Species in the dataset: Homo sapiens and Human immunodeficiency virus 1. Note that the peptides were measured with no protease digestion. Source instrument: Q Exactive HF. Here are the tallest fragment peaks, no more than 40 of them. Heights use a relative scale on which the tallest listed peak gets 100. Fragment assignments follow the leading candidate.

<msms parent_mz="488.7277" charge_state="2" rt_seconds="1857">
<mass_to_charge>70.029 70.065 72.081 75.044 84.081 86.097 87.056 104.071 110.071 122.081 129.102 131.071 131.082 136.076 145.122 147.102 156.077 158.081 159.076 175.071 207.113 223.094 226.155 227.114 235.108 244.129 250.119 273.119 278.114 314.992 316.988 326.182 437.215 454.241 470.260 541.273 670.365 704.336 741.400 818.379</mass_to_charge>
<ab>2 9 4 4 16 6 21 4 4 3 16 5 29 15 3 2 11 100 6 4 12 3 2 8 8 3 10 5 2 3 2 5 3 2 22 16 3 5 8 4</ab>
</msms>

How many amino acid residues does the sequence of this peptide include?
It contains 9 residues.

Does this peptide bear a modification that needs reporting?
Nope.

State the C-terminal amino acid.
Residue: histidine (H).

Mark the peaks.
156.077 -> y1 +H; 227.114 -> y2 +A; 326.182 -> y3 +V; 454.241 -> y4 +Q; 541.273 -> y5 +S; 704.336 -> y6 +Y; 818.379 -> y7 +N; 159.076 -> b2 +SA; 273.119 -> b3 +N; 437.215 -> y4-NH3; 131.082 -> a2; 72.081 -> Imm-V; 87.056 -> Imm-N; 110.071 -> Imm-H; 136.076 -> Imm-Y

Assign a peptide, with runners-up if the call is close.
SANYSQVAH - 99%

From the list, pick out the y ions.
y1, y2, y3, y4, y5, y6 and y7.

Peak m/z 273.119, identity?
m/z 273.119 = b3; the first 3 residues (SAN), charge 1+.

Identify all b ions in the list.
b2 and b3.